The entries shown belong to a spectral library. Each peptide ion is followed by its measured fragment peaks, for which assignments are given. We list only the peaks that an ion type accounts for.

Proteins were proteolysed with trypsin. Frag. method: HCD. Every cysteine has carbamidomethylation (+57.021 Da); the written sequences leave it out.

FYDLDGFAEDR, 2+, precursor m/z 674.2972
```text
1037.459 [754] (y9)
922.437 [434] (y8)
809.350 [611] (y7)
694.319 [999] (y6)
426.168 [375] (b3)
283.145 [700] (a2)
205.098 [351] (int(GF))
175.120 [356] (y1)
```
Est. probability: 0.99

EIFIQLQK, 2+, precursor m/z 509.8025
```text
776.462 [138] (y6)
629.401 [92] (y5)
516.315 [93] (y4)
499.289 [108] (y4-NH3)
388.258 [69] (y3)
243.135 [63] (b2)
215.140 [295] (a2)
147.113 [312] (y1)
130.087 [183] (y1-NH3)
129.102 [316] (y1-H2O)
120.081 [999] (immonium F)
```
Est. probability: 0.98